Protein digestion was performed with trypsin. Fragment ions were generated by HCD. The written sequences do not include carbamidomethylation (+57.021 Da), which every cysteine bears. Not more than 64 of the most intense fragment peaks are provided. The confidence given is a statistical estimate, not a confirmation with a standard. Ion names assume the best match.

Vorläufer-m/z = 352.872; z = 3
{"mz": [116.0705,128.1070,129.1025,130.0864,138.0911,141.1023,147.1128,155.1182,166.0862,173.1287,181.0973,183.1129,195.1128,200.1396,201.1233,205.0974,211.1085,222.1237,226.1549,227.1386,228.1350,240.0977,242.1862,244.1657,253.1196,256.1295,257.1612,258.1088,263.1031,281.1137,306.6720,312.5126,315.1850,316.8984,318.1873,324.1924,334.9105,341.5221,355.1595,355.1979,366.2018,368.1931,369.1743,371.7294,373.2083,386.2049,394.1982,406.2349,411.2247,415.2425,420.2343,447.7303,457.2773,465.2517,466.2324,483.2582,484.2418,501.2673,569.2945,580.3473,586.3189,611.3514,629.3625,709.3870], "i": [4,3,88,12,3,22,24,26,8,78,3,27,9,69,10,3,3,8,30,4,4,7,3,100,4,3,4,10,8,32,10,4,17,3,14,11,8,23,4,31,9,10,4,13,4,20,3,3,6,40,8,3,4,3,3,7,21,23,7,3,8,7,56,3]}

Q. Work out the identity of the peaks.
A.
147.1128  y1
244.1657  y2
373.2083  y3
501.2673  y4
629.3625  y5
315.1850  y5++
371.7294  y6++
415.2425  y7++
228.1350  b2
129.1025  y1-H2O
130.0864  y1-NH3
226.1549  y2-H2O
227.1386  y2-NH3
355.1979  y3-H2O
483.2582  y4-H2O
484.2418  y4-NH3
611.3514  y5-H2O
306.6720  y5-NH3++
406.2349  y7-H2O++
211.1085  b2-NH3
411.2247  b4-NH3
200.1396  a2
173.1287  int. IS-CO
183.1129  int. IS-H2O
201.1233  int. IS
240.0977  int. QE-H2O
242.1862  int. IK
257.1612  int. KQ
258.1088  int. QE
355.1595  int. QEP
368.1931  int. KQE-H2O
386.2049  int. KQE
457.2773  int. SIKQ

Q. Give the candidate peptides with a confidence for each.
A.
  NISIKQEPK [high, 99%]